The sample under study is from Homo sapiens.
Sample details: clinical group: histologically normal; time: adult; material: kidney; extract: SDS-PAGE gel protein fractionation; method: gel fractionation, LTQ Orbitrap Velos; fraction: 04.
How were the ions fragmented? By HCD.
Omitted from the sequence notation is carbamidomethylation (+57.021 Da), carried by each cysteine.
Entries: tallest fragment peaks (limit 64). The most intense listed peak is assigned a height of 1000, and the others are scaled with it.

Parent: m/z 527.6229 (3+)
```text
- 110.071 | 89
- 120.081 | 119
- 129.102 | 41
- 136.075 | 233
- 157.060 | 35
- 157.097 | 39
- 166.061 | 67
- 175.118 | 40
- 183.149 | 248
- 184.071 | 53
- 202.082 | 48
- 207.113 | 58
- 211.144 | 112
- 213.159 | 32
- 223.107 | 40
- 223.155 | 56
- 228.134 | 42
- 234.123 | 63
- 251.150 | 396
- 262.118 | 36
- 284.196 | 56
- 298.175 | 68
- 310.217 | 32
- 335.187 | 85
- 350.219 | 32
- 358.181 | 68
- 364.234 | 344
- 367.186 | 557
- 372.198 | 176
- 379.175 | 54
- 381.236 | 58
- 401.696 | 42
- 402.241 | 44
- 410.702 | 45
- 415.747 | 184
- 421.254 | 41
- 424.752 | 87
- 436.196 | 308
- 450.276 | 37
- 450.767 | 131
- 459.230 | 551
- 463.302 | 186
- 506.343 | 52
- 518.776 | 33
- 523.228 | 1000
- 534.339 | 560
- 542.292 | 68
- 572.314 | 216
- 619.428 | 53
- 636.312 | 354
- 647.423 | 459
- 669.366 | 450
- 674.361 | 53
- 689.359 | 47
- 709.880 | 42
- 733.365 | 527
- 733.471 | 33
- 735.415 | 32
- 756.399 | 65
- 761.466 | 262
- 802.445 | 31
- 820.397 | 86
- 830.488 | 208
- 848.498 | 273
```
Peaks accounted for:
175.118,y1
379.175,y3
436.196,y4
523.228,y5
262.118,y5^2
636.312,y6
733.365,y7
367.186,y7^2
820.397,y8
410.702,y8^2
251.150,b2
364.234,b3
463.302,b4
534.339,b5
647.423,b6
761.466,b7
381.236,b7^2
848.498,b8
424.752,b8^2
372.198,y4-CH4SO
459.230,y5-CH4SO
572.314,y6-CH4SO
669.366,y7-CH4SO
335.187,y7-CH4SO^2
358.181,y7-H2O^2
756.399,y8-CH4SO
401.696,y8-H2O^2
830.488,b8-H2O
415.747,b8-H2O^2
223.155,a2
506.343,a5
619.428,a6
733.471,a7
183.149,int PL-CO
184.071,int NS-H2O
202.082,int NS
211.144,int PL
213.159,int LV
228.134,int LN
284.196,int LVA
298.175,int SPL
350.219,int HLV
421.254,int HLVA
110.071,immonium H
Best match: LHLVALNSPLSGGM(+15.99)R
Match confidence: high
PTMs: oxidation on M14 | Monoisotopic mass: 1579.8504 Da | Share of listed intensity explained: 87% | Order not fixed by the main ion series: L1-H2, G13-M14